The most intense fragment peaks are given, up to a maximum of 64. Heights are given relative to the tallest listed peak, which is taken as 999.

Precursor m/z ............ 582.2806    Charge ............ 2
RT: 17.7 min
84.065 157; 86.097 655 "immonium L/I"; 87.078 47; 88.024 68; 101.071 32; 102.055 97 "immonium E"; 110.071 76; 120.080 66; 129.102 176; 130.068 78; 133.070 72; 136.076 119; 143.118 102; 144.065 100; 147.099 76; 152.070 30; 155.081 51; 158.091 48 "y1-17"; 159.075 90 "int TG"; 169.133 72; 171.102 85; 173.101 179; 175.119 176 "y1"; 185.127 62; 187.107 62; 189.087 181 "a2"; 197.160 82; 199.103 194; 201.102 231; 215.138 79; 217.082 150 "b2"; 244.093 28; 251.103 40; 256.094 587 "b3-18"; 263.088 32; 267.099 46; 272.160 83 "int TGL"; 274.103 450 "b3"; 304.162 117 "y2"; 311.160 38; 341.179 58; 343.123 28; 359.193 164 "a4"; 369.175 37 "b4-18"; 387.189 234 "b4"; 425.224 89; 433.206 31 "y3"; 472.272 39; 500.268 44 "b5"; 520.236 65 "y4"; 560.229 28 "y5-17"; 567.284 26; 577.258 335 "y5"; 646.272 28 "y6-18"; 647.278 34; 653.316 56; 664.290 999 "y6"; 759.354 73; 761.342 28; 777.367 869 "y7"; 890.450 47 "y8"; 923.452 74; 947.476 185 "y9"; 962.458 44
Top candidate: DTGLLSGSEER (firm)
Backbone bonds with an ion: 9 of 10
Organism: Mus musculus
Neutral mass: 1162.547 Da
Termini: one end was not made by the enzyme

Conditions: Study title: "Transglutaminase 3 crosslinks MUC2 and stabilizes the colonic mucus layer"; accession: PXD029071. The analysed material came from Mus musculus. The digesting enzyme was trypsin. Note that the instrument was Q Exactive HF.